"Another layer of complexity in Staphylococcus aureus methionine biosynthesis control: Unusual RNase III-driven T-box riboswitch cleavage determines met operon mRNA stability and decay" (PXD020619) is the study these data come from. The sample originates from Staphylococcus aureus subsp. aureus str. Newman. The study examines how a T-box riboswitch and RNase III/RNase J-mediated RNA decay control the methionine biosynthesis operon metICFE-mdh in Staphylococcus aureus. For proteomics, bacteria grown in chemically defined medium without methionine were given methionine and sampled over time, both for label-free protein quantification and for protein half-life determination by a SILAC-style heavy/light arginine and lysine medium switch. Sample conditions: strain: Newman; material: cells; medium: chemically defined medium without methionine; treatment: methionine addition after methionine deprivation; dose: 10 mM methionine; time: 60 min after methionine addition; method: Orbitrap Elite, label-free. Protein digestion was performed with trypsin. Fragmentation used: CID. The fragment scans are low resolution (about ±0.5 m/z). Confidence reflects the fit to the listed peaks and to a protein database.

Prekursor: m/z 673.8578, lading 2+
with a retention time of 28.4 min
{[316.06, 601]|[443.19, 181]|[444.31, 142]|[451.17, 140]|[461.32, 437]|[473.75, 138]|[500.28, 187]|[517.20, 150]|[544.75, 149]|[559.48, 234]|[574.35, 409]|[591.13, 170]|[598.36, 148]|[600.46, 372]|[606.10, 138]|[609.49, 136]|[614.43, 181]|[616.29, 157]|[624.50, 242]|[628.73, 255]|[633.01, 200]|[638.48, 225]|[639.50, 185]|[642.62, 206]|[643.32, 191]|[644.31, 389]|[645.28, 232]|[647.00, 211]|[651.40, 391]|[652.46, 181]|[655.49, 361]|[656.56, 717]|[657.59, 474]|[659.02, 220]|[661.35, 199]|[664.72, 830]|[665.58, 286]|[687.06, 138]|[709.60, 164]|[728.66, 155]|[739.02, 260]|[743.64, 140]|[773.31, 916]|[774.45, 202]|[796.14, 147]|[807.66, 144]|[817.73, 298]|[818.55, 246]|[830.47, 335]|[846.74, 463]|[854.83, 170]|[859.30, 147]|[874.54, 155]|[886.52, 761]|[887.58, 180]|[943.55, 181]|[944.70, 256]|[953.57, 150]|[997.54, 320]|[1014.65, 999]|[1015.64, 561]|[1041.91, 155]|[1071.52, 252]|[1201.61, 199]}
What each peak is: b(3)-18 (443.19) | b(3) (461.32) | y(4) or b(4) (574.35) | y(9)(2+) (600.46) | p-18(2+) (664.72) | y(6) (773.31) | y(6) M+1 (774.45) | b(7) (874.54) | y(7) (886.52) | y(7) M+1 (887.58) | y(8) (1014.65) | y(8) M+1 (1015.64)
Candidate: FK(cam)QIAQTYYK
Probability correct: 65%
Other contenders: (cam)-FKQIAQTYYK - 5%